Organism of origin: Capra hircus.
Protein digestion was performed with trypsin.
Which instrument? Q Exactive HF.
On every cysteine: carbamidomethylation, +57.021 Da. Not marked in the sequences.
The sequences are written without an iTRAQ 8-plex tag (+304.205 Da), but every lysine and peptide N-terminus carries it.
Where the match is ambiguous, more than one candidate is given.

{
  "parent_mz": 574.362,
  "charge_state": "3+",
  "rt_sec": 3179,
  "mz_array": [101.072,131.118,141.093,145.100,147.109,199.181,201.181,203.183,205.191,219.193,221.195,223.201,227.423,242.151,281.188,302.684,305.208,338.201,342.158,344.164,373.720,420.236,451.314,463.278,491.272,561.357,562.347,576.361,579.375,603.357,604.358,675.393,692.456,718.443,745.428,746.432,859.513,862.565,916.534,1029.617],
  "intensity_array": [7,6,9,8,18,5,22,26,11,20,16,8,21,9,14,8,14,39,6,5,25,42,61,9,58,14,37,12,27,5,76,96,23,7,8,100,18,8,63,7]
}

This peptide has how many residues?
Residues: 11.

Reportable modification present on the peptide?
Modifications to report: none.

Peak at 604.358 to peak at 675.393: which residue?
The match is alanine (A): gap 71.035, residue mass 71.037.

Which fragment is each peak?
- y1, 451.314
- y2, 579.375
- y3, 692.456
- y5, 862.565
- b1, 420.236
- b2, 491.272
- b3, 604.358
- b4, 675.393
- b5, 746.432
- b6, 859.513
- b7, 916.534
- b8, 1029.617
- y2-NH3, 562.347
- a2, 463.278
- a3, 576.361
- imm. Q, 101.072
- cleaved tag, 305.208

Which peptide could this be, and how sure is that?
* DAIAALGLLQK, probability 0.99

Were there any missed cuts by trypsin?
None.

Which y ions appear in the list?
y1, y2, y3 and y5.

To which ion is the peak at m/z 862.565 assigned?
m/z 862.565 corresponds to y5, i.e. the last 5 residues (GLLQK), charge 1+.